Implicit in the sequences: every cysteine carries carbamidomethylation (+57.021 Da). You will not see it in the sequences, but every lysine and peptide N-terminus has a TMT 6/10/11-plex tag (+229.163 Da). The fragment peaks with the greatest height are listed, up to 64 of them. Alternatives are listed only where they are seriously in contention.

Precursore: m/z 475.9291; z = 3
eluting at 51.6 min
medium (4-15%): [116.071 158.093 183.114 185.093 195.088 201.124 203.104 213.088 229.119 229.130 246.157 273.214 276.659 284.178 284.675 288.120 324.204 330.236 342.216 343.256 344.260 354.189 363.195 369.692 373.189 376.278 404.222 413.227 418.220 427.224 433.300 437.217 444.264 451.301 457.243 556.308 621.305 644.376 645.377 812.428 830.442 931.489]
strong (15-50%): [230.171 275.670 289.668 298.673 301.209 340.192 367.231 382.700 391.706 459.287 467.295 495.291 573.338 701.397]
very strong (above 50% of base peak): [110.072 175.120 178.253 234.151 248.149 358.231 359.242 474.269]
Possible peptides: {"AGHTEGAVDLAR": "almost certain"}
Mods: only the fixed ones | Elemental formula: C57[13C]4H101N18[15N]O20 | Monoisotopic mass: 1424.7575 Da | Precursor mass error: +5.6 ppm | Intensity explained: 68% | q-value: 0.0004 | Protein: Riboflavin biosynthesis protein RibBA (ribBA, B8FXB5) | Protein's organism: Desulfitobacterium hafniense | Precursor neutral mass: 1424.765 Da | Residues the ladder does not order: none
Fragment annotation:
ion	m/z
y3	359.242
b2	358.231
y1	175.120
H immonium	110.072
y4	474.269
b3^2	248.149
y7	701.397
b3	495.291
b4-H2O^2	289.668
tag ion	230.171
b4^2	298.673
b6^2	391.706
a3	467.295
b6-H2O^2	382.700
b1	301.209
y5	573.338
y2-NH3	229.130
y1-NH3	158.093
y4-NH3	457.243
DL-CO internal	201.124
y8	830.442
b5-H2O^2	354.189
TEG internal	288.120
a1	273.214
y2	246.157
y8-H2O	812.428
y3-NH3	342.216
DL internal	229.119
y9	931.489
b7-H2O^2	418.220
a2	330.236
y5-NH3	556.308
b7^2	427.224
GH internal	195.088
y6	644.376
b5^2	363.195

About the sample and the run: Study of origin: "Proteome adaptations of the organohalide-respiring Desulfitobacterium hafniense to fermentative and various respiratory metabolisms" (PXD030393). The specimen is from Desulfitobacterium hafniense DCB-2. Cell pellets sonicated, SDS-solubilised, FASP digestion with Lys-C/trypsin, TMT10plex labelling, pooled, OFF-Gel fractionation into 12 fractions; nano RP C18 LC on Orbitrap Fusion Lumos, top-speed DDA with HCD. Sample details: strain: DCB-2; material: cells; extract: OFF-Gel peptide fraction; fraction: 04. Digestion enzyme: trypsin. Fragmentation was carried out by HCD, with Orbitrap Fusion Lumos as the instrument.